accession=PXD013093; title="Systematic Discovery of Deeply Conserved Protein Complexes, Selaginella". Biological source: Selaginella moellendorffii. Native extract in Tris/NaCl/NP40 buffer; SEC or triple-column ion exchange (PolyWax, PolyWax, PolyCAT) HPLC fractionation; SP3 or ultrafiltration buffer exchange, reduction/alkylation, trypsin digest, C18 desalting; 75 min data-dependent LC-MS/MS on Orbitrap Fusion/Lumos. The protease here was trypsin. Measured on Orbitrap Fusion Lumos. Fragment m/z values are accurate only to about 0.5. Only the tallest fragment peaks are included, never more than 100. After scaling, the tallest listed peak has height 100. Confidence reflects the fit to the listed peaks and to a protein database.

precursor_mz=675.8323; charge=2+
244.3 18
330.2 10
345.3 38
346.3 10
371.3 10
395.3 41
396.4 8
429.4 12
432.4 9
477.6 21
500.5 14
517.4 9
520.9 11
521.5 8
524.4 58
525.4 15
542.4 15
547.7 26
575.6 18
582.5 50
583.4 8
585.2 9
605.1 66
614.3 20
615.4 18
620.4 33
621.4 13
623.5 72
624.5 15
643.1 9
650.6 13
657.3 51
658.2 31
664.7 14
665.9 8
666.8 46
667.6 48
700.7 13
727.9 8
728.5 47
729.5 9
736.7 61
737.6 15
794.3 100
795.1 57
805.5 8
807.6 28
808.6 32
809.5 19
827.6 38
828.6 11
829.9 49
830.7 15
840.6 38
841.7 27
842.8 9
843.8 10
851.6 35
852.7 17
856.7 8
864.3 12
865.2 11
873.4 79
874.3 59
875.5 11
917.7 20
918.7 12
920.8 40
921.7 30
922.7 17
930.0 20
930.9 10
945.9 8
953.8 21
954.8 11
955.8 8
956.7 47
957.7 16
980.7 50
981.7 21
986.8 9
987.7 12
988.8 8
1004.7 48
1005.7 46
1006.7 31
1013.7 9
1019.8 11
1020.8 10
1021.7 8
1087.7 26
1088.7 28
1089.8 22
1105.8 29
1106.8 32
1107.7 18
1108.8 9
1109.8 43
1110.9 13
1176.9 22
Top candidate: AAVEEDIVEGYR [confident, 99%]
Molecular formula: C58H91N15O22 | Precursor mass error: +2.8 ppm | Explained intensity: 32% | Bonds covered: 9 of 11 | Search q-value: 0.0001 | Neutral mass: 1349.650 Da
Fragment annotation: 395.3 [y3]; 524.4 [y4]; 623.5 [y5]; 736.7 [y6]; 851.6 [y7]; 980.7 [y8]; 1109.8 [y9]; 605.1 [y10++]; 371.3 [b4]; 500.5 [b5]; 728.5 [b7]; 827.6 [b8]; 956.7 [b9]; 1013.7 [b10]; 666.8 [p-H2O++]; 396.4 [y3 13C]; 525.4 [y4 13C]; 624.5 [y5 13C]; 729.5 [b7 13C]; 737.6 [y6 13C]; 828.6 [b8 13C]; 852.7 [y7 13C]; 957.7 [b9 13C]; 981.7 [y8 13C]; 1110.9 [y9 13C]